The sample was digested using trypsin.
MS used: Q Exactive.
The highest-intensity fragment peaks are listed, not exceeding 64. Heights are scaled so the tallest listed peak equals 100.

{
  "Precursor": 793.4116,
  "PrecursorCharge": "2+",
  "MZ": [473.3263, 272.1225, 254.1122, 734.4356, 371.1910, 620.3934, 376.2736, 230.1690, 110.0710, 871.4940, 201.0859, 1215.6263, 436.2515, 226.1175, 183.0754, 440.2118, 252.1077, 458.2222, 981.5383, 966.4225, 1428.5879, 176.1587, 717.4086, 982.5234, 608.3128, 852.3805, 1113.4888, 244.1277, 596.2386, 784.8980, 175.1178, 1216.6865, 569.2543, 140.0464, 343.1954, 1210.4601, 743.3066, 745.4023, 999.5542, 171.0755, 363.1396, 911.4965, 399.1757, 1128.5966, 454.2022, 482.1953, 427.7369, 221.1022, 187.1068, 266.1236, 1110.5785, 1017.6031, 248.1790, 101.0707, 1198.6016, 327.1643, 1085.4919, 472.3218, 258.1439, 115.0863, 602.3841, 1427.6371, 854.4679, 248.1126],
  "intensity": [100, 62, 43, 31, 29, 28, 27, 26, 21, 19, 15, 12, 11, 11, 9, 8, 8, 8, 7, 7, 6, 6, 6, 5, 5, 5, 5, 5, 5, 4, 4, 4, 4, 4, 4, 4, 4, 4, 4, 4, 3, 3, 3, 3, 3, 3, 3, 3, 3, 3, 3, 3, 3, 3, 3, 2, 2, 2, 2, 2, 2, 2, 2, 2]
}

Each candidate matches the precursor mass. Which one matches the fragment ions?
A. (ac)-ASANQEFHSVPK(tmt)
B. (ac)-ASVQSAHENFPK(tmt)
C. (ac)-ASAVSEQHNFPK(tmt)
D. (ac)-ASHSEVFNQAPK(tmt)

Pick C, (ac)-ASAVSEQHNFPK(tmt).

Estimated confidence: 0.99
Annotation:
- imm. Q, 101.0707
- imm. H, 110.0710
- b(2)-H2O, 183.0754
- int. VS, 187.1068
- b(2), 201.0859
- intact tag, 230.1690
- a(3), 244.1277
- int. HN, 252.1077
- b(3)-H2O, 254.1122
- int. SAV, 258.1439
- int. QH, 266.1236
- b(3), 272.1225
- a(4), 343.1954
- b(4), 371.1910
- y(1), 376.2736
- int. HNF, 399.1757
- b(5)-H2O, 440.2118
- b(5), 458.2222
- y(2), 473.3263
- int. SEQH, 482.1953
- b(6)-H2O, 569.2543
- y(3)-H2O, 602.3841
- y(8)^2, 608.3128
- y(3), 620.3934
- y(4)-NH3, 717.4086
- y(4), 734.4356
- parent-NH3^2, 784.8980
- b(8), 852.3805
- y(5)-NH3, 854.4679
- y(5), 871.4940
- b(9), 966.4225
- y(6)-NH3, 982.5234
- y(6), 999.5542
- a(10), 1085.4919
- y(7)-H2O, 1110.5785
- b(10), 1113.4888
- y(7), 1128.5966
- y(8)-NH3, 1198.6016
- y(8), 1215.6263